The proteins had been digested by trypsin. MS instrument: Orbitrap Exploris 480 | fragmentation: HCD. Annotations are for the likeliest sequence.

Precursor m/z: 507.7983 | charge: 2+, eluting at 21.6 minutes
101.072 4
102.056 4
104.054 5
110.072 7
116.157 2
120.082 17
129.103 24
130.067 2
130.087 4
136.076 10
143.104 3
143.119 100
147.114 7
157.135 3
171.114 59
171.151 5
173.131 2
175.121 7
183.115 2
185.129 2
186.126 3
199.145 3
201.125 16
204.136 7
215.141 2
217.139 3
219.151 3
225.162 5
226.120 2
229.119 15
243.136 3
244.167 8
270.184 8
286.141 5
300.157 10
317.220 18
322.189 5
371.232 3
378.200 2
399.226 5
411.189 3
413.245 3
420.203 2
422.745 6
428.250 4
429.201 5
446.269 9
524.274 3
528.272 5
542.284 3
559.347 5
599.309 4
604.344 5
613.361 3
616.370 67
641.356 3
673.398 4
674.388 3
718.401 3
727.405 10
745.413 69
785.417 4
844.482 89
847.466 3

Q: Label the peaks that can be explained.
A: 147.114 (y1) | 204.136 (y2) | 317.220 (y3) | 446.269 (y4) | 559.347 (y5) | 616.370 (y6) | 745.413 (y7) | 844.482 (y8) | 422.745 (y8(2+)) | 171.114 (b2) | 270.184 (b3) | 399.226 (b4) | 129.103 (y1-H2O) | 130.087 (y1-NH3) | 186.126 (y2-H2O) | 428.250 (y4-H2O) | 727.405 (y7-H2O) | 143.119 (a2) | 371.232 (a4) | 171.151 (internal-VV-CO) | 199.145 (internal-VV) | 201.125 (internal-VE-CO) | 215.141 (internal-LE-CO) | 229.119 (internal-VE) | 243.136 (internal-LE) | 286.141 (internal-VEG) | 300.157 (internal-EGL) | 413.245 (internal-GLEL) | 429.201 (internal-EGLE) | 102.056 (imm. E)

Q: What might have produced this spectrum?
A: AVVEGLELGK, confident

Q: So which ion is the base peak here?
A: m/z 143.119 is a2: the first 2 residues (AV), charge 1+, minus CO.